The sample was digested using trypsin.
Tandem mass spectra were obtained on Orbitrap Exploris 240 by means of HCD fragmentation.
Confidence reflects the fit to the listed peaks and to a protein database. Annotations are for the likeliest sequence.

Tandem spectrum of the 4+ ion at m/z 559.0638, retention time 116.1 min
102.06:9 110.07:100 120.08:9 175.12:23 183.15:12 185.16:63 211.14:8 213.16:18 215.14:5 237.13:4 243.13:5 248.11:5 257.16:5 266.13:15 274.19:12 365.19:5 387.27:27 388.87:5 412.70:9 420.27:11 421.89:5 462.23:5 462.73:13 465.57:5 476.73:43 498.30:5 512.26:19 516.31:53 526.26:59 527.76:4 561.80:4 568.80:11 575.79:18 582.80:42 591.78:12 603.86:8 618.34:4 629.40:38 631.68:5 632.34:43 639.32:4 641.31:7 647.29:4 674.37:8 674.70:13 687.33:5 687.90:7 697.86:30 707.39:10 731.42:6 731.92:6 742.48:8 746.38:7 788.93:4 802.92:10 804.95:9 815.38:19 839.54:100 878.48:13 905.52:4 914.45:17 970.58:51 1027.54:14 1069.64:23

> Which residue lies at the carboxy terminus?
The residue is arginine (R).

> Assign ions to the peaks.
y1	175.12
y2	274.19
y3	387.27
y4	516.31
y5	629.40
y6	742.48
y7	839.54
y7 2+	420.27
y8	970.58
y9	1069.64
y10 2+	603.86
y12 2+	687.90
y13 2+	731.42
y14 2+	804.95
y15 2+	878.48
y16 3+	631.68
y18 3+	674.37
y19 3+	707.39
b2	213.16
b10	1027.54
b11 2+	582.80
b11 3+	388.87
b12 2+	632.34
b12 3+	421.89
b13 2+	697.86
b13 3+	465.57
b14 2+	746.38
b15 2+	802.92
y2-NH3	257.16
y4-H2O	498.30
a2	185.16
int. PL-CO	183.15
int. PL	211.14
int. LE-CO	215.14
int. HV	237.13
int. LE	243.13
int. GAH	266.13
int. VGAH	365.19
imm E	102.06
imm H	110.07
imm F	120.08
y18 3+ isotope	674.70
y13 2+ isotope	731.92

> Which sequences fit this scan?
IVGAHFFSPAHVMPLLEIVR, firm, 99%

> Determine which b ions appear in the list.
b2, b10, b11, b12, b13, b14 and b15.

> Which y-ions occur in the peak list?
y1, y2, y3, y4, y5, y6, y7, y8, y9, y10, y12, y13, y14, y15, y16, y18 and y19.

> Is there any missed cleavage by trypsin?
Zero.

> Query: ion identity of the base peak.
You are looking at imm H at m/z 110.07, which corresponds to the immonium ion of histidine.